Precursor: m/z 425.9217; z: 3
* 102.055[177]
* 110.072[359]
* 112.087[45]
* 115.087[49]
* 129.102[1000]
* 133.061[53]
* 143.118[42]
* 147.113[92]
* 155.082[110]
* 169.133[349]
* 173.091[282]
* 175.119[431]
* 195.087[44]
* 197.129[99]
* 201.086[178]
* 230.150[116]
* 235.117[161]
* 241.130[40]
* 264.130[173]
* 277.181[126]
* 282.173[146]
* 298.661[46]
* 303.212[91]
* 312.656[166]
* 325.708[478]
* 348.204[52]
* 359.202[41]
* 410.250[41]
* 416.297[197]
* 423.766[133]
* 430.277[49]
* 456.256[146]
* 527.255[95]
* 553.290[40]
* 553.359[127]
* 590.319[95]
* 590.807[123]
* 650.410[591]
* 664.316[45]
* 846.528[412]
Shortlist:
1. AETKPVPHIKR | high
Modified residues: none | Theoretical neutral mass: 1274.7459 Da | Error: -2.1 ppm | Explained intensity: 63% | From protein: Cytochrome c oxidase subunit 4, mitochondrial (cox-4, P06809) | Location: 33-43 | Measured neutral mass: 1274.743 Da | Termini: one end was not made by the enzyme
Identified fragments:
102.055 → E immonium
110.072 → H immonium
112.087 → R-NH3 immonium
169.133 → internal-PV-CO
173.091 → a2
175.119 → y1
197.129 → internal-PV
201.086 → b2
230.150 → internal-TK
235.117 → internal-PH
277.181 → y4(2+)
303.212 → y2
325.708 → y5(2+)
348.204 → internal-PHI
416.297 → y3
423.766 → y7(2+)
553.359 → y4
650.410 → y5
846.528 → y7

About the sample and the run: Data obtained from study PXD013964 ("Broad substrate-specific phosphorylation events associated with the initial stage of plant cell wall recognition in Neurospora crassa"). Sampled organism(s): Neurospora crassa. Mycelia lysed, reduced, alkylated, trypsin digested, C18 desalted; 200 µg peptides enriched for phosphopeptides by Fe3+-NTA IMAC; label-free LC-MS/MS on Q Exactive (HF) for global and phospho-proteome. Sample conditions: strain: FGSC 2489; genotype: wild type; medium: Vogel's salts, pre-grown on 2% sucrose; treatment: glucomannodextrins; dose: 2 mM; time: 2 minute. Proteins were subjected to digestion with trypsin.